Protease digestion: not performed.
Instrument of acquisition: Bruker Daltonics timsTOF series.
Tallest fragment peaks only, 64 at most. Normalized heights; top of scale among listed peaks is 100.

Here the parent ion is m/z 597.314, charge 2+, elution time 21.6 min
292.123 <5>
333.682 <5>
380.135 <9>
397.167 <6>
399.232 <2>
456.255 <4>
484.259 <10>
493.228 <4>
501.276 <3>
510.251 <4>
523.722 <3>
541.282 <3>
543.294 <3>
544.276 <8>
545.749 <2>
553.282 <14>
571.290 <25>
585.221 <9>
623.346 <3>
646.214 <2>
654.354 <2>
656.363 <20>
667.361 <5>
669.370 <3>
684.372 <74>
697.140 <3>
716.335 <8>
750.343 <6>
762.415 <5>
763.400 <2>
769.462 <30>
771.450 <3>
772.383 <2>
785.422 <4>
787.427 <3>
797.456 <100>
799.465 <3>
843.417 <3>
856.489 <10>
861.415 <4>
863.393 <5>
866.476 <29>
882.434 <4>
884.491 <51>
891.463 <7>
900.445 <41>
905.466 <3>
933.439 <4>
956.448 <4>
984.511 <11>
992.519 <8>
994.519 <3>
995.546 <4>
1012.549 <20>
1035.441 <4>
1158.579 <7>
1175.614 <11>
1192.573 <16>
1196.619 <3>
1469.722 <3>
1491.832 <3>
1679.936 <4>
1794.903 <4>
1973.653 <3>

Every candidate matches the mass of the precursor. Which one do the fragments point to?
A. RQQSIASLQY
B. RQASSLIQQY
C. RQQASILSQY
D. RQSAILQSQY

C; RQQASILSQY. Matched b and y ion counts: 4 for A, 2 for B, 9 for C and 5 for D.

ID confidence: 99%
Annotation: 292.123 (y2-H2O), 333.682 (b6-H2O++), 397.167 (y3), 399.232 (b7++), 484.259 (b4), 493.228 (y4-NH3), 510.251 (y4), 543.294 (a5), 553.282 (b5-H2O), 571.290 (b5), 684.372 (b6), 763.400 (y7-H2O), 769.462 (a7), 797.456 (b7), 856.489 (a8), 866.476 (b8-H2O), 884.491 (b8), 1012.549 (b9)
Likely co-fragmented peptide: AETEARFGAQL, 2+, precursor 596.80. Ions: 762.415 (y7), 891.463 (y8), 933.439 (b9), 992.519 (y9)